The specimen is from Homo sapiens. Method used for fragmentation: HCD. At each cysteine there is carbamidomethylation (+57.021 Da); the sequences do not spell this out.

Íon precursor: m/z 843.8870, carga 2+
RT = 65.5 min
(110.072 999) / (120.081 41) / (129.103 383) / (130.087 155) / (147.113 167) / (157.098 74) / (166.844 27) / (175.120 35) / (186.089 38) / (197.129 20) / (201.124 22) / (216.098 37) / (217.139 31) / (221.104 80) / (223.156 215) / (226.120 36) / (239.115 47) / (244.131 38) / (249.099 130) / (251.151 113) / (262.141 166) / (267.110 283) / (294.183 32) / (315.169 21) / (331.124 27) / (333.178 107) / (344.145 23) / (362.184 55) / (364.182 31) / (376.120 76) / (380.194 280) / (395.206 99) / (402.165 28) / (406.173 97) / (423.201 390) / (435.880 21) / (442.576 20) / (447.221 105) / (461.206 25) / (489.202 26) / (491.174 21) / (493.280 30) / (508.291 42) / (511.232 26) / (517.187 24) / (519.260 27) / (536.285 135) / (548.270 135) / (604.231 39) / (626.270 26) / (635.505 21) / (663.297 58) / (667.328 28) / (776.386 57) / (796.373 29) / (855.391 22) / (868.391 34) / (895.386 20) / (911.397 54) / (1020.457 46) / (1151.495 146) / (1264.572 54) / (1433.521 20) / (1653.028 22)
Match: [Carbamyl]-IEHIMEDLDTNADK - secure
Molecular formula: C69H111N19O28S; Calculated mass: 1685.7567 Da; Error: +1.6 ppm; Intensity explained: 86%; Cleavages seen: 12 of 13; Species: Homo sapiens
Annotated peaks:
ion	m/z
y1	147.113
y2	262.141
y3	333.178
y4	447.221
y5	548.270
y6	663.297
y7	776.386
y9	1020.457
y10	1151.495
y11	1264.572
b1	157.098
b3	423.201
b4	536.285
b5	667.328
b6	796.373
b7	911.397
y1-NH3	130.087
y2-H2O	244.131
y3-H2O	315.169
a1	129.103
a3	395.206
a4	508.291
int NA	186.089
int TN	216.098
int HI-CO	223.156
int EH-CO	239.115
int EH-H2O	249.099
int HI	251.151
int EH	267.110
int DTN	331.124
int DLD	344.145
int EHI-H2O	362.184
int MED	376.120
int EHI	380.194
int DTNA	402.165
int IMED	489.202
int EHIM	511.232
Imm-H	110.072